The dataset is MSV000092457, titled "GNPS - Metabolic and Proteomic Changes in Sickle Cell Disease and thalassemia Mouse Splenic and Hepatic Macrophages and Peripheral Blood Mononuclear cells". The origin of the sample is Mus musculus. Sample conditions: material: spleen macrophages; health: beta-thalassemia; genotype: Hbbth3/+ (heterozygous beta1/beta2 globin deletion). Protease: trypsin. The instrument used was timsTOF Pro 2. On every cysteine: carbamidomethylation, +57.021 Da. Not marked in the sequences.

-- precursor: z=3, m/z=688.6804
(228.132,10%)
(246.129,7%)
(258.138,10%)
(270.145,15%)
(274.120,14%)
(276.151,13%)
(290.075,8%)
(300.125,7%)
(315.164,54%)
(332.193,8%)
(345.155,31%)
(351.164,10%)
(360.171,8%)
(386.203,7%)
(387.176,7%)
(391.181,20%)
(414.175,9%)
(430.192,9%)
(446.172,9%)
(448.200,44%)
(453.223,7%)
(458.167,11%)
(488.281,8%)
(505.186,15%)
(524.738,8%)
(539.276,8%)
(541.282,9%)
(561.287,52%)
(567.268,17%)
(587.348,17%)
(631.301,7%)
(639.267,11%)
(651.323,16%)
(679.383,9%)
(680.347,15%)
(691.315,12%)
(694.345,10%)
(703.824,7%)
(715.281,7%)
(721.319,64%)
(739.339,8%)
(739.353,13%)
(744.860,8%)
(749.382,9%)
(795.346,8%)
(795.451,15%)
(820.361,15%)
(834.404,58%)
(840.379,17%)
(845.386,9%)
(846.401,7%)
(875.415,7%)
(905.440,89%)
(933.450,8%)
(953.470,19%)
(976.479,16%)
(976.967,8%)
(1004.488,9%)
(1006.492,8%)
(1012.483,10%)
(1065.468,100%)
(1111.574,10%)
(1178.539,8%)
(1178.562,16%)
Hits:
#1 INMAHLCIVGCHAVNGVAK (99%)
Formula: C87H146N28O24S3
Calculated mass: 2063.0227 Da
Error: -1.6 ppm
Bonds covered: 10 of 18
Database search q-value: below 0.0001
Protein: Glycogen phosphorylase, liver form (Pygl, Q9ET01)
Location: 440-458
Stretches of unproven order: I1-N2, M3-H5, G10-C11, N15-K19
Ions assigned: 488.281 y5+; 587.348 y6+ +V; 795.451 y8+ +HA; 1012.483 y10+ +GC; 1111.574 y11+ +V; 749.382 y14++ +LCI; 228.132 b2+ +IN; 567.268 b5+ +MAH; 680.347 b6+ +L; 840.379 b7+ +C; 953.470 b8+ +I; 703.824 b12++; 739.353 b13++ +A; 539.276 a5+